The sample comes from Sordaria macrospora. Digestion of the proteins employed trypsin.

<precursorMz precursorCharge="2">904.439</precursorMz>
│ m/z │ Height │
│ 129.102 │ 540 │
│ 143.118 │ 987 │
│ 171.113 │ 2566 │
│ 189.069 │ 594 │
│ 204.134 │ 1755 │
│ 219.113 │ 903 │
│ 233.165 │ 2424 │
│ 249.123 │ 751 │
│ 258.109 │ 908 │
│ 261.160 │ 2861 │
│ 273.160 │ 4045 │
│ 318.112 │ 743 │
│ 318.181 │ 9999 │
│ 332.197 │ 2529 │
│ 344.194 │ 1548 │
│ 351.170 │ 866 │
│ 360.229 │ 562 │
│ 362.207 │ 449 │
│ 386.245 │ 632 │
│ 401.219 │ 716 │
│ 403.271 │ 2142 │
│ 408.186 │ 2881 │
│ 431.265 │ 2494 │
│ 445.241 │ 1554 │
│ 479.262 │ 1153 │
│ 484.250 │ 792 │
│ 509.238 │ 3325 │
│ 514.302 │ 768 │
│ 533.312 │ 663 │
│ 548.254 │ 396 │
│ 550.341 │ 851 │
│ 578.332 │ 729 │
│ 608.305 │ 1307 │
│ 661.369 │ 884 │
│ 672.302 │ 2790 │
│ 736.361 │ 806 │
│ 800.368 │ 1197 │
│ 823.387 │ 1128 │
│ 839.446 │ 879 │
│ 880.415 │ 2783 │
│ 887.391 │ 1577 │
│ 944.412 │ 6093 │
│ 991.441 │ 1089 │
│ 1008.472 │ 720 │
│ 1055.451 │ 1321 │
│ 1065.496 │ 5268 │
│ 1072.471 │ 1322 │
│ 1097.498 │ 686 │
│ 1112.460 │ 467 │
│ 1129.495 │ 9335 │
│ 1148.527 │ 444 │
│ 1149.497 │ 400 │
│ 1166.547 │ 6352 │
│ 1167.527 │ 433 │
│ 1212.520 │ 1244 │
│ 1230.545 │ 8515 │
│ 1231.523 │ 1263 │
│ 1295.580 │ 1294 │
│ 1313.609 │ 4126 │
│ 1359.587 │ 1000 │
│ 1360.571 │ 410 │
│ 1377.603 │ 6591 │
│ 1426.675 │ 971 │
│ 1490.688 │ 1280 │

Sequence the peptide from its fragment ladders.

The 2+ precursor at m/z 904.439 corresponds to a neutral mass of 1806.863 Da.

Stepping through the y ions from the C-terminus, beginning from water plus a proton (19.018):
y2 204.134: +185.116 = a gap that may be G + K (this step gives no order)
y3 351.170: +147.036 = M(+15.99)
y4 408.186: +57.016 = G
y5 509.238: +101.052 = T
y6 672.302: +163.064 = Y
y7 800.368: +128.066 = Q
y8 887.391: +87.023 = S
y9 944.412: +57.021 = G
y10 1072.471: +128.059 = Q
y11 1129.495: +57.024 = G
y12 1230.545: +101.050 = T
y13 1377.603: +147.058 = F
y14 1490.688: +113.085 = L/I
Delta mass, final y ion to intact peptide (MH+): 317.18 = an unassigned stretch

With a proton (1.007) as the starting point, the b ladder from the N-terminus reads:
b2 171.113: +170.106 = a gap that may be A + V, or G + L/I (this step gives no order)
b3 318.181: +147.068 = F
b4 431.265: +113.084 = L/I
b5 578.332: +147.067 = F

Result: [170.106 Da]FLFTGQGSQYTGM[+15.9949][185.116 Da], incomplete where a mass is shown. Leu and Ile weigh the same, so both are written L.

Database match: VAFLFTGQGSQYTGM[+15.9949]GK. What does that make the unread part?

VA weighs 170.106, for the gap of 170.106.
GK weighs 185.116, for the gap of 185.116.
The peptide's calculated mass is 1806.861 Da.

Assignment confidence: secure
Matched peaks:
* 129.102 = y1-H2O
* 143.118 = a2
* 171.113 = b2
* 204.134 = y2
* 219.113 = int. AF
* 233.165 = int. FL-CO
* 249.123 = int. FT
* 261.160 = int. FL
* 318.181 = b3
* 332.197 = int. AFL
* 344.194 = y4-CH4SO
* 351.170 = y3
* 362.207 = int. LFT
* 403.271 = a4
* 408.186 = y4
* 431.265 = b4
* 445.241 = y5-CH4SO
* 479.262 = int. AFLF
* 509.238 = y5
* 550.341 = a5
* 578.332 = b5
* 608.305 = y6-CH4SO
* 661.369 = b6-H2O
* 672.302 = y6
* 736.361 = y7-CH4SO
* 800.368 = y7
* 880.415 = y9-CH4SO
* 887.391 = y8
* 944.412 = y9
* 1008.472 = y10-CH4SO
* 1055.451 = y10-NH3
* 1065.496 = y11-CH4SO
* 1072.471 = y10
* 1112.460 = y11-NH3
* 1129.495 = y11
* 1166.547 = y12-CH4SO
* 1212.520 = y12-H2O
* 1230.545 = y12
* 1313.609 = y13-CH4SO
* 1359.587 = y13-H2O
* 1360.571 = y13-NH3
* 1377.603 = y13
* 1490.688 = y14